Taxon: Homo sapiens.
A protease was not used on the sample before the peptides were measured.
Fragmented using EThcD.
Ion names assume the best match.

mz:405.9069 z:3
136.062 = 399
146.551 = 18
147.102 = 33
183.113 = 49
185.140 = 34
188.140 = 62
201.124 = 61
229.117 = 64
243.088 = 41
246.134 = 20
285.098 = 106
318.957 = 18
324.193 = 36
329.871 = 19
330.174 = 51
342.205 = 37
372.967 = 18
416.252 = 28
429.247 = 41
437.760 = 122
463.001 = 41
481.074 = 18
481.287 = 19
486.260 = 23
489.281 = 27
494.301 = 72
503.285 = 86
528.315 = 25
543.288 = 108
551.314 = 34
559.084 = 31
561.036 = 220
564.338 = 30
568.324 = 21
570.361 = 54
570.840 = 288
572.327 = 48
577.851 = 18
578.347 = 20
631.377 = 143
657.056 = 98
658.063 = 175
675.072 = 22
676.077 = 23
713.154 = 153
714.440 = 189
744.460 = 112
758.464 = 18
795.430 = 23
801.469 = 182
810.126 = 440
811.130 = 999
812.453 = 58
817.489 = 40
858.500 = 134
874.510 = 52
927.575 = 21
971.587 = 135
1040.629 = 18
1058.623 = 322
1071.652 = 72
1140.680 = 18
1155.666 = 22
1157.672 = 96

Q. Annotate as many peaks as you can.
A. 489.281 y4 | 817.489 y7 | 874.510 y8 | 437.760 y8²⁺ | 494.301 y9²⁺ | 329.871 y9³⁺ | 246.134 z2 | 714.440 z6 | 801.469 z7 | 229.117 b2 | 342.205 b3 | 486.260 b5 | 416.252 c4 | 503.285 c5 | 631.377 c6 | 744.460 c7 | 858.500 c8 | 971.587 c9 | 1058.623 c10 | 429.247 y8-NH3²⁺ | 1071.652 z10+H | 324.193 b3-H2O | 201.124 a2

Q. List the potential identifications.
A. EVIGSKLNISR (99%)